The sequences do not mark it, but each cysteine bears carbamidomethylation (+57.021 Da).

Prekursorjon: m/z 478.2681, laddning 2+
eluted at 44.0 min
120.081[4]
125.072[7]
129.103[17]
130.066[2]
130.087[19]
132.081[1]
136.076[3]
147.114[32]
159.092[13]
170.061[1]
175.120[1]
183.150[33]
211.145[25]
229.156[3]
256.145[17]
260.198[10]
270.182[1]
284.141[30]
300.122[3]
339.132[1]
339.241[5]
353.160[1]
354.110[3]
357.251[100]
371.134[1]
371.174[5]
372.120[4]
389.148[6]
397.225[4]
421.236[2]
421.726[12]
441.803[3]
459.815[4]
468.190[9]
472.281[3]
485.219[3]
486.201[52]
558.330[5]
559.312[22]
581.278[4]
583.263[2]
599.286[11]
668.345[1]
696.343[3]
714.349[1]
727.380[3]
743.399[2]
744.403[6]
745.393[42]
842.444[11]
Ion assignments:
147.114  y1
260.198  y2
357.251  y3
472.281  y4
559.312  y5
745.393  y6
842.444  y7
421.726  y7^2+
211.145  b2
397.225  b3
599.286  b5
696.343  b6
129.103  y1-H2O
130.087  y1-NH3
339.241  y3-H2O
727.380  y6-H2O
581.278  b5-H2O
183.150  a2
668.345  a6
256.145  internal-PW-CO
284.141  internal-PW
300.122  internal-SN(deam)P
353.160  internal-PWS-H2O
371.134  internal-WSN(deam)-H2O
371.174  internal-PWS
389.148  internal-WSN(deam)
486.201  internal-PWSN(deam)
159.092  immonium W
Top candidate: LPWSN(deam)PLK (prob. 0.99)
Intensity explained: 88%
Species: Homo sapiens
Measured neutral mass: 954.522 Da
Residues the ladder does not order: none

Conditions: Species sampled: Homo sapiens. Protein cleavage by trypsin. Precursors were fragmented using HCD.